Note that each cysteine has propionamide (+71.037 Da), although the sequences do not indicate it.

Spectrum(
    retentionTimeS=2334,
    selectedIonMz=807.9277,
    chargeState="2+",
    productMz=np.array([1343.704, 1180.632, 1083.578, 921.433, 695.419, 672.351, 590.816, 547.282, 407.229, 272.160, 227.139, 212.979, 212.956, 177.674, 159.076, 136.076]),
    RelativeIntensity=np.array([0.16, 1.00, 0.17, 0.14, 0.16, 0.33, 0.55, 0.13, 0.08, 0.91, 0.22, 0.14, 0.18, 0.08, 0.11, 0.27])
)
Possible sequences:
1) SAIYPTSAEHVGAALK, probability 90%
Monoisotopic mass: 1613.8413 Da
Matched intensity: 79%
Cleavages seen: 5 of 15
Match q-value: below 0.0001
Protein match: Mitochondrial peptide methionine sulfoxide reductase (MSRA, P54149)
Position in protein: 157-172
Species: Bos taurus
Order not shown by the fragments: S1-A2, T6-E9, H10-K16
Fragment annotation: 1180.63 (y12) | 272.16 (b3) | 590.82 (y12^2) | 672.35 (y13^2) | 136.08 (immonium Y) | 1083.58 (y11) | 695.42 (y7) | 1343.70 (y13) | 159.08 (b2)

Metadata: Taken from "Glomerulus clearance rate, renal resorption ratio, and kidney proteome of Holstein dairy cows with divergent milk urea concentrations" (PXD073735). Organism of origin: Bos taurus. Sample conditions: strain: German Holstein; material: kidney cortex and medulla; medium: total mixed ration, 15% crude protein. Proteins were cut into peptides with trypsin. Instrument of acquisition: Q Exactive HF.